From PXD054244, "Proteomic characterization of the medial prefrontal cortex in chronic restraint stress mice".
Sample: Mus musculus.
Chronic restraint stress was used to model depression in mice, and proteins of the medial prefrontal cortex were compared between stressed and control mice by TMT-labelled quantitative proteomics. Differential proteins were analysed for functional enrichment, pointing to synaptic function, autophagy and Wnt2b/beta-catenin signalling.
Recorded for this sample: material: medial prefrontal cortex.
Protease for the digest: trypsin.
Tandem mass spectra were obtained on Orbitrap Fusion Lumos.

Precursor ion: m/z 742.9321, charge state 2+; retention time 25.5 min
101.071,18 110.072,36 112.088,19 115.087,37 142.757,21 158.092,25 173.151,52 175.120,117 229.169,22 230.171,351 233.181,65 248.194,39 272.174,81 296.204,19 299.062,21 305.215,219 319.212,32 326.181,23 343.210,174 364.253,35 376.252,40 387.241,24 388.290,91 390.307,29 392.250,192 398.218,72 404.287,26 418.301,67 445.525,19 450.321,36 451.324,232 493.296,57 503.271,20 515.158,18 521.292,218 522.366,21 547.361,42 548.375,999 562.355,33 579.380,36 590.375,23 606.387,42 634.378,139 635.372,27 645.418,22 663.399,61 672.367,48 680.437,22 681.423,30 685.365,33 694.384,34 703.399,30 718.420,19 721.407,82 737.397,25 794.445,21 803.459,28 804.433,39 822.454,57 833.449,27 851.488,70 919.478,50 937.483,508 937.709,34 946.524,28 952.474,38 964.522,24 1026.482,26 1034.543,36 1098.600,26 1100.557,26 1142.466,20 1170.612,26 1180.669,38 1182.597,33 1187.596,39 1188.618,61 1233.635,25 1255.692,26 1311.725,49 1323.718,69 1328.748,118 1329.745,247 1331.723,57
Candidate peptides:
1. [TMTpro]-SEISTDPK[TMTpro], 99%
Mods: a TMTpro tag on the N-terminus and a TMTpro tag on K8 | Chemical formula: C52[13C]14H111N11[15N]4O22 | Theoretical neutral mass: 1483.8379 Da | Cleavages seen: 7 of 7 | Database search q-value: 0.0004 | Organism: Mus musculus | Measured neutral mass: 1483.850 Da | Order not fixed by the main ion series: none
Ions assigned: 548.375 y2; 937.483 b6; 451.324 y1; 305.215 whole tag; 521.292 b2; 392.250 b1; 634.378 b3; 721.407 b4; 851.488 y5; 663.399 y3; 822.454 b5; 493.296 a2; 919.478 b6-18; 606.387 a3; 804.433 b5-18; 1034.543 b7; 364.253 a1; 703.399 b4-18; 503.271 b2-18